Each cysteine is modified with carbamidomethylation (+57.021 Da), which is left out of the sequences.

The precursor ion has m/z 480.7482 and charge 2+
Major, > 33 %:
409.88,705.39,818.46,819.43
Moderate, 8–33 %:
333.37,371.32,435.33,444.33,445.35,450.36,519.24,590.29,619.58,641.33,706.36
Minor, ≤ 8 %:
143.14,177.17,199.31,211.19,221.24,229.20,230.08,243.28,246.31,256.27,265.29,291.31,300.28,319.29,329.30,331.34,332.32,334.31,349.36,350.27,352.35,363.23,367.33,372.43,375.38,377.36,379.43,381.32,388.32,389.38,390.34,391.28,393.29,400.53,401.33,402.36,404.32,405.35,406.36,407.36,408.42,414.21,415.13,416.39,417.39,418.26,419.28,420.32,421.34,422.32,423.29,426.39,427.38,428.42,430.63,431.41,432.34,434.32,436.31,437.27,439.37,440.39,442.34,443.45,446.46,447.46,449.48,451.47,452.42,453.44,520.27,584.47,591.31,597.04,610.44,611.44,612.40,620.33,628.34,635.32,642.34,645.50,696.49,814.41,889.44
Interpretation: AALDAWWK
Probability correct: 0.99
PTMs: none
Elemental formula: C47H65N11O11
Monoisotopic mass: 959.4865 Da
Precursor error: -4.8 ppm
Protein match: Acetolactate synthase (ilvI, Q88DY8)
Organism: Pseudomonas putida
Precursor neutral mass: 959.482 Da
Peak labels: 333.37 (y2+); 519.24 (y3+); 590.29 (y4+); 705.39 (y5+); 818.46 (y6+); 409.88 (y6++); 889.44 (y7+); 445.35 (y7++); 143.14 (b2+); 256.27 (b3+); 371.32 (b4+); 442.34 (b5+); 628.34 (b6+); 814.41 (b7+); 610.44 (b6-H2O+); 372.43 (b4+ 13C); 520.27 (y3+ 13C); 591.31 (y4+ 13C); 706.36 (y5+ 13C); 819.43 (y6+ 13C)

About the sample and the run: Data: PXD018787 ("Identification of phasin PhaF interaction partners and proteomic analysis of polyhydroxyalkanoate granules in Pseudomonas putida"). Biological source: Pseudomonas putida KT2440. Sample conditions: strain: KT2440; material: PHA granules; medium: M63 nitrogen-limited minimal medium with 15 mM sodium octanoate; time: 24 hours; extract: sucrose gradient granule isolation. Proteolytic enzyme: trypsin. Fragmentation: CID; instrument: LTQ Orbitrap Velos. MS2 resolution: low (0.5 m/z tolerance).